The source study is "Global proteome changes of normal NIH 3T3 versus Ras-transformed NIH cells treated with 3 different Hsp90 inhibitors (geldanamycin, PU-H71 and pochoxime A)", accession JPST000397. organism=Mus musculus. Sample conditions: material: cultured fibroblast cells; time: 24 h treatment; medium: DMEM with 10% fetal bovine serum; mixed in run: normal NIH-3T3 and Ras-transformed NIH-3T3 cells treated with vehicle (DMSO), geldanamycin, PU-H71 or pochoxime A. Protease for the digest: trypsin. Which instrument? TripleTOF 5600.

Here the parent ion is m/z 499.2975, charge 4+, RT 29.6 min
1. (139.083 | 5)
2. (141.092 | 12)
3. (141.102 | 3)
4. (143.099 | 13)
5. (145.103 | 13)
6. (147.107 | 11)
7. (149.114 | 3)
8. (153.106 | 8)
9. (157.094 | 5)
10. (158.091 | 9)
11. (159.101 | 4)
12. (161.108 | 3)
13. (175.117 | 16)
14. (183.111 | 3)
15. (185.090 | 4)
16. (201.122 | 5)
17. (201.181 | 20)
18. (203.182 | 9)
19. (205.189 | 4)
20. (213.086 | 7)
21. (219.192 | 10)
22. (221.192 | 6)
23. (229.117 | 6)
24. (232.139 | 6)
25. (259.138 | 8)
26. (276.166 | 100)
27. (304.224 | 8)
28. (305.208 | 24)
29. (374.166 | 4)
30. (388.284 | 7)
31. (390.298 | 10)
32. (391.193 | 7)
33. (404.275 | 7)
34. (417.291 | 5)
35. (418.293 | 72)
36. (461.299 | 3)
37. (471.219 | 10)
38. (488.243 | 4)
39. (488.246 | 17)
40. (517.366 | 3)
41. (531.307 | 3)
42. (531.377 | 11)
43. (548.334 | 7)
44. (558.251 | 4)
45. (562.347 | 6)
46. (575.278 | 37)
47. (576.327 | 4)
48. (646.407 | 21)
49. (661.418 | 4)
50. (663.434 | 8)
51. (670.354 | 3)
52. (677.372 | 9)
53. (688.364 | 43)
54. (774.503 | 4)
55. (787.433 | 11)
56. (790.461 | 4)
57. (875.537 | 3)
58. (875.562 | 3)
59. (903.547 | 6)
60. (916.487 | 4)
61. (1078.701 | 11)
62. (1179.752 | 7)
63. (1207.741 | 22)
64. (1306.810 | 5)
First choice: [+304.2054]-LIDK[+304.2054]EVISPDTR, 0.99
PTMs: an iTRAQ 8-plex tag on the N-terminus and an iTRAQ 8-plex tag on K4; Chemical formula: C74[13C]14H152N22[15N]2O27; Share of listed intensity explained: 69%; Bond coverage: 11 of 11; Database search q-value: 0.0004; Protein's organism: Mus musculus; Neutral mass: 1993.161 Da
Peak labels: 158.09 y1-NH3, 175.12 y1, 183.11 internal IS-H2O, 185.09 internal SP, 201.12 internal IS, 213.09 internal PD, 229.12 internal ID, 259.14 y2-NH3, 276.17 y2, 374.17 y3-NH3, 390.30 a1, 391.19 y3, 418.29 b1, 471.22 y4-NH3, 488.25 y4, 531.38 b2, 548.33 internal DK[+304.2054], 558.25 y5-NH3, 562.35 internal K[+304.2054]E, 575.28 y5, 646.41 b3, 661.42 internal IDK[+304.2054], 670.35 y6-H2O, 677.37 internal DK[+304.2054]E, 688.36 y6, 774.50 internal K[+304.2054]EVI, 787.43 y7, 790.46 internal IDK[+304.2054]E, 916.49 y8, 1078.70 b4, 1179.75 a5, 1207.74 b5, 1306.81 b6